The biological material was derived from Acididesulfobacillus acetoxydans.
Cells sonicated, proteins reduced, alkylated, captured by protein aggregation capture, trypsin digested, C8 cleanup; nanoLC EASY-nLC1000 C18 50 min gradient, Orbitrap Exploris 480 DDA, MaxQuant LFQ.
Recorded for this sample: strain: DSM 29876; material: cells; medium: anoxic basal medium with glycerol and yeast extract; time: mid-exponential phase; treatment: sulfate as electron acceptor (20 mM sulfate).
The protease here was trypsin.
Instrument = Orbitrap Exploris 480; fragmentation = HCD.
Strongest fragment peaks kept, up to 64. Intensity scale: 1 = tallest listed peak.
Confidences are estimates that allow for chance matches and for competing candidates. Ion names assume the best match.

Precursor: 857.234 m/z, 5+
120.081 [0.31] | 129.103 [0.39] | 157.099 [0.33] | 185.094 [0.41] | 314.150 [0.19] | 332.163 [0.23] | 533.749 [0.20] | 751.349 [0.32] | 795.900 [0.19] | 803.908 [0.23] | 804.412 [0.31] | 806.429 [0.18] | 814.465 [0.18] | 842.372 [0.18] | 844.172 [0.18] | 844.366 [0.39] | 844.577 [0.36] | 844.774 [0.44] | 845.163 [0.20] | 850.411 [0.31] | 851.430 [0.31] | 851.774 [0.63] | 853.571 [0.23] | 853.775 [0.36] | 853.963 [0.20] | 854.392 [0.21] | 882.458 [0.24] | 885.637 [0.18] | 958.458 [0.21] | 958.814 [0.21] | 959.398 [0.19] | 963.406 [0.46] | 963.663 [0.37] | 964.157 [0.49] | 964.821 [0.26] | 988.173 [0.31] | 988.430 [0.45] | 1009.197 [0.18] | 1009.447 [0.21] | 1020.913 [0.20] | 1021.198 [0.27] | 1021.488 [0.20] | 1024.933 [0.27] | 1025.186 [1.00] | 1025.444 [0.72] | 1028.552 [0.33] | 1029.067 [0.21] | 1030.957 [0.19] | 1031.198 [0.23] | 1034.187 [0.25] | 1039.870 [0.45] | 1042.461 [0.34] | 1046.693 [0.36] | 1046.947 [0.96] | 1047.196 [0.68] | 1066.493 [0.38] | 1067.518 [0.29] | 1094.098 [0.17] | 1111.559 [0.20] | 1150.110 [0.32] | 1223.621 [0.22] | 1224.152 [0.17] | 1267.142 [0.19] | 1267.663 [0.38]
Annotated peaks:
964.157 → y26(3+)
1039.870 → y29(3+)
129.103 → y1-18
1066.493 → b10
1028.552 → y19(2+)
751.349 → b7
1150.110 → y21(2+)
850.411 → b8
120.081 → imm(F)
1223.621 → y22(2+)
533.749 → b10(2+)
1267.142 → y23(2+)
814.465 → y15(2+)
Sequence: ATFKDGMVTDVGGINDQSFNEGAWNGLQKFGQKNPGVQVK
Est. probability: 0.90
Could also be: n/a
Elemental formula: C188H289N53O60S
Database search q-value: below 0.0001
Source protein: Basic membrane protein (DEACI_0588, A0A8S0XX55)